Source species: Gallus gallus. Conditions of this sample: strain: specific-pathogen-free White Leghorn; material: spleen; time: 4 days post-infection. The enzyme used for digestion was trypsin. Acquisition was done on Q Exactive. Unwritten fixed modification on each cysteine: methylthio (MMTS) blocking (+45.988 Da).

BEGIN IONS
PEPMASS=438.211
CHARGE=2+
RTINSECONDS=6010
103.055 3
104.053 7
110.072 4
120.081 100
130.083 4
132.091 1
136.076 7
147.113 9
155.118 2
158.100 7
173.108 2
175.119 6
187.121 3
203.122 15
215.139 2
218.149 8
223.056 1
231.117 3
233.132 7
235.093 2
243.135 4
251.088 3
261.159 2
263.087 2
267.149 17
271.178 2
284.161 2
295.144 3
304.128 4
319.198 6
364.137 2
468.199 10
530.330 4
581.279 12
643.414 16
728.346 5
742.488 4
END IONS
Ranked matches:
- FFICTAK (0.99)
Formula: C41H62N8O9S2; Explained intensity: 62%; Termini: one end was not made by the enzyme
Ions assigned:
y1	147.11
y2	218.15
y3	319.20
y4	468.20
y5	581.28
y6	728.35
b2	295.14
a2	267.15
internal IC-CO	235.09
internal FI	261.16
internal IC	263.09
internal ICT	364.14
immonium F	120.08